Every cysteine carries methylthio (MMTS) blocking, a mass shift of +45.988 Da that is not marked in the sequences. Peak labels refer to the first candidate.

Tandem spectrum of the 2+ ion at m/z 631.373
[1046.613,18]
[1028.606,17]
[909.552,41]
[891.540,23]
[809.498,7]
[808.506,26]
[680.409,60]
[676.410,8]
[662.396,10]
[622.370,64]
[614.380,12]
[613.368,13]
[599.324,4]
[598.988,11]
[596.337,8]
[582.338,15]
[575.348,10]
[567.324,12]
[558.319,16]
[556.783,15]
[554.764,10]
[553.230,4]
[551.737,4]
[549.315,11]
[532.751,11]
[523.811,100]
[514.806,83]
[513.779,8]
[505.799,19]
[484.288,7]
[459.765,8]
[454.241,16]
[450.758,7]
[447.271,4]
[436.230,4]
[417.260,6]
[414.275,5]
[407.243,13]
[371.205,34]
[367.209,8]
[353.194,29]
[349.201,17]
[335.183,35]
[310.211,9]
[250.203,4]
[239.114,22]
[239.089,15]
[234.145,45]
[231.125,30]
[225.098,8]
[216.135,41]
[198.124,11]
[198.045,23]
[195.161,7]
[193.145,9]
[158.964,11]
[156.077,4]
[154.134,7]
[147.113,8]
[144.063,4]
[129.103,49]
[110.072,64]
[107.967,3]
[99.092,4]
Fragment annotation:
- y_1, 147.11
- y_2, 234.15
- y_3, 371.21
- y_4, 484.29
- y_6, 680.41
- y_7, 808.51
- y_8, 909.55
- y_9, 1046.61
- y_9++, 523.81
- b_2, 216.14
- b_3, 353.19
- b_4, 454.24
- b_5, 582.34
- b_8, 891.54
- b_9, 1028.61
- b_9++, 514.81
- b_10++, 558.32
- y_1-H2O, 129.10
- y_6-H2O, 662.40
- b_2-H2O, 198.12
- b_3-H2O, 335.18
- b_4-H2O, 436.23
- b_9-H2O++, 505.80
- b_10-H2O++, 549.32
- prec-H2O++, 622.37
- int(HS), 225.10
- int(HT), 239.11
- int(PVI), 310.21
- int(KHT-H2O), 349.20
- int(KHT), 367.21
- int(PVIH), 447.27
- immonium H, 110.07
Rank 1: SKHTKPVIHSK (prob. 0.99)
Calculated monoisotopic mass: 1260.7303 Da
Matched intensity: 75%
Bond coverage: 8 of 10
Organism: Homo sapiens
Order not shown by the fragments: S1-K2, P6-V7

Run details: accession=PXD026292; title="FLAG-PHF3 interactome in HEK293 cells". Sample: Homo sapiens. Conditions of this sample: strain: HEK293T; material: cells (anti-FLAG immunoprecipitate); time: 48 h after transfection. Digestion of the proteins employed trypsin. Instrument used: Q Exactive. Fragmentation used: HCD.